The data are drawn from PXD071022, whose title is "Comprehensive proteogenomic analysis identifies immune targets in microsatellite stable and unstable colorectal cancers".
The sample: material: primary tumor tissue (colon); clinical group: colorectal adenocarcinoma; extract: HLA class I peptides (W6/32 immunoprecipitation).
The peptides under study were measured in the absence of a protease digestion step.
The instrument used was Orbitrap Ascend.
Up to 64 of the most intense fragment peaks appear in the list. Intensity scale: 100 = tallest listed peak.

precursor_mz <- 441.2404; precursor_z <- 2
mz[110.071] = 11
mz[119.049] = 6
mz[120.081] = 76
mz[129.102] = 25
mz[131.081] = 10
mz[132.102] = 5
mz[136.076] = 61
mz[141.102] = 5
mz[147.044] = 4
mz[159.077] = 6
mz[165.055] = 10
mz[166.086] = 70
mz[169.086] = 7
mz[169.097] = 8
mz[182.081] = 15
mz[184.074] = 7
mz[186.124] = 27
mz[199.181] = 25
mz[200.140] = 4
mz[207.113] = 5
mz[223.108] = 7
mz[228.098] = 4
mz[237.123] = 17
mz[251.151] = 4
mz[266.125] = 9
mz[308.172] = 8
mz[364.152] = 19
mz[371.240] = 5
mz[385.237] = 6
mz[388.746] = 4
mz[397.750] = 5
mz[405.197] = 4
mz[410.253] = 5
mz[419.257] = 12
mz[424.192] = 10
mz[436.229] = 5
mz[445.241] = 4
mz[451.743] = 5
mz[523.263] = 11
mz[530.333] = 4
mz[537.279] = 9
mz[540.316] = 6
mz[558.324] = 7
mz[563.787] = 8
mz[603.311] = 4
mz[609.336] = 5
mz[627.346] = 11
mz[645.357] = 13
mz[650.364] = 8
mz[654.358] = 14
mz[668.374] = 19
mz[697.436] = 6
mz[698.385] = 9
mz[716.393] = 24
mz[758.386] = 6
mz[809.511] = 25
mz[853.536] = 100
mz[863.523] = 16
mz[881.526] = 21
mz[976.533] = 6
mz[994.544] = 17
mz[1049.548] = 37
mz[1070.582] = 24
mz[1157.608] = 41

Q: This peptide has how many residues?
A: It has 9 residues.

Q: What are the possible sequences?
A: AKGSTISAF
Reliability: 98%

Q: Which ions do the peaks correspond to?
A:
- 120.081: immonium F
- 166.086: y1
- 716.393: b8
- 237.123: y2
- 645.357: b7
- 627.346: b7-H2O
- 698.385: b8-H2O
- 558.324: b6
- 540.316: b6-H2O
- 200.140: b2
- 530.333: a6
- 445.241: b5

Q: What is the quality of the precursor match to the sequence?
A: The deviation from the calculated m/z of 441.2400 is +0.9 ppm.

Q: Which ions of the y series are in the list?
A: y1 and y2.